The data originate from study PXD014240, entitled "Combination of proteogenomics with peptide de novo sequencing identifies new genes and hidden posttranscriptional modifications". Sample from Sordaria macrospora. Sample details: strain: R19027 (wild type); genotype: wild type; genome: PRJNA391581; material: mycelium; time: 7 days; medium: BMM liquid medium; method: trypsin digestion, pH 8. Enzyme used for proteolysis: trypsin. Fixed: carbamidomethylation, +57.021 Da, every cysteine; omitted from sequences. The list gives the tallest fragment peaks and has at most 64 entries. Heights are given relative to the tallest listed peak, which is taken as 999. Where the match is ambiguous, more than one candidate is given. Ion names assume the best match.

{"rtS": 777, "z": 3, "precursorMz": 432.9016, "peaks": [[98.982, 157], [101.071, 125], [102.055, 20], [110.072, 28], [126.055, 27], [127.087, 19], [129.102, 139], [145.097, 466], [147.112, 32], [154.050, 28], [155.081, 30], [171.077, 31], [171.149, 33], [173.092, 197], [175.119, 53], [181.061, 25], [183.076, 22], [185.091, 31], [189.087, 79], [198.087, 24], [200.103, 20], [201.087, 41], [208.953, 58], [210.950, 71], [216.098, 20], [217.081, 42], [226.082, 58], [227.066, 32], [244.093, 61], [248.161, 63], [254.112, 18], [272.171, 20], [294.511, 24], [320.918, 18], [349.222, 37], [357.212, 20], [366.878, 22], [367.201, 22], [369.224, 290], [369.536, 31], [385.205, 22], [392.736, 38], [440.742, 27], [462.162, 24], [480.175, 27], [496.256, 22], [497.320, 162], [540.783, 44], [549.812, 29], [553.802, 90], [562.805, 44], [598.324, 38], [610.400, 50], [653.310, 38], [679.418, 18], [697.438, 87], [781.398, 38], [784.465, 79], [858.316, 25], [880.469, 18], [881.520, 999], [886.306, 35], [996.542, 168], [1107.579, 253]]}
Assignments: y8 881.520, a2 145.097, y3 369.224, y10-NH3 1107.579, b2 173.092, y9 996.542, y4 497.320, immonium Q 101.071, y10-H2O²⁺ 553.802, y6 697.438, y7 784.465, internal QD 244.093, y1 175.119, y5 610.400, y10²⁺ 562.805, y11²⁺ 598.324, y7²⁺ 392.736, y6²⁺ 349.222, internal PS 185.091, b2-H2O 155.081, internal PSSI 385.205, internal QD-CO 216.098, internal AQ 200.103, y2 272.171, y6-H2O 679.418
Assignment: TAQDPSSIKPPR (99%)
Mods: none
Chemical formula: C55H93N17O19
Theoretical neutral mass: 1295.6834 Da
Matched intensity: 69%
Bonds covered: 11 of 11
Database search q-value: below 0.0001
Source protein: Uncharacterized protein (SMACR_04661, A0A8S8ZUF6)
Residues the ladder does not order: none